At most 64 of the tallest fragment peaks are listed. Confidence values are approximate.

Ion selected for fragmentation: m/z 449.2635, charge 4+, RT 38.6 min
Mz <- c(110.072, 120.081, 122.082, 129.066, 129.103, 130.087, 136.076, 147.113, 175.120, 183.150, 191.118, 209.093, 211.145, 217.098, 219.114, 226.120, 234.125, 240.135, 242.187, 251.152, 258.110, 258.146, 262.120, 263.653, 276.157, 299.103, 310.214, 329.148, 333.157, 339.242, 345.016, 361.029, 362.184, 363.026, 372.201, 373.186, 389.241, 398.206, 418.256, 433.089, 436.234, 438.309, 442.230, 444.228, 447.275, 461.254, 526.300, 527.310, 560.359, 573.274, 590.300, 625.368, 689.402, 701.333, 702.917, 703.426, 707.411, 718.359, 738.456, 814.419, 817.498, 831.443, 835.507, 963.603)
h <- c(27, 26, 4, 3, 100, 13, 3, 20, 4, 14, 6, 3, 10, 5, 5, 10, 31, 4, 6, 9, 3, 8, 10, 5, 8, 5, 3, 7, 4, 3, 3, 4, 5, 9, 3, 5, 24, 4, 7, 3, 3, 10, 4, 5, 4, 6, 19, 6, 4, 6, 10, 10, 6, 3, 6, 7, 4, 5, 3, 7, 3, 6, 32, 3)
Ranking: {"KNFAEQLKPLVHLEK": 0.99}
PTMs: none
Molecular formula: C83H136N22O22
Calculated mass: 1793.0200 Da
From protein: Mediator of RNA polymerase II transcription subunit 18 (MED18, Q9BUE0)
Position in protein: 187-201
Protein's organism: Homo sapiens
Stretches of unproven order: K1-F3
Assigned peaks: immonium H at 110.072 | immonium F at 120.081 | y(1)-H2O at 129.103 | y(1)-NH3 at 130.087 | y(1) at 147.113 | internal-PL-CO at 183.150 | internal-FA-CO at 191.118 | internal-PL at 211.145 | internal-FA at 219.114 | b(2)-NH3 at 226.120 | internal-NF-CO at 234.125 | internal-LK at 242.187 | internal-HL at 251.152 | internal-EQ at 258.110 | y(2)-H2O at 258.146 | internal-NF at 262.120 | y(4)^2 at 263.653 | y(2) at 276.157 | internal-PLV at 310.214 | internal-AEQ at 329.148 | internal-NFA at 333.157 | internal-LKP at 339.242 | b(3)-H2O at 372.201 | b(3)-NH3 at 373.186 | y(3) at 389.241 | y(7)^2 at 418.256 | internal-KPLV at 438.309 | internal-AEQL at 442.230 | b(4)-NH3 at 444.228 | internal-PLVH at 447.275 | b(4) at 461.254 | y(4) at 526.300 | internal-PLVHL at 560.359 | b(5)-NH3 at 573.274 | b(5) at 590.300 | y(5) at 625.368 | internal-PLVHLE at 689.402 | b(6)-NH3 at 701.333 | y(12)^2 at 702.917 | b(6) at 718.359 | y(6) at 738.456 | b(7)-NH3 at 814.419 | y(7)-H2O at 817.498 | b(7) at 831.443 | y(7) at 835.507 | y(8) at 963.603

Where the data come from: The biological source of the sample is Homo sapiens. Acquired with HCD fragmentation.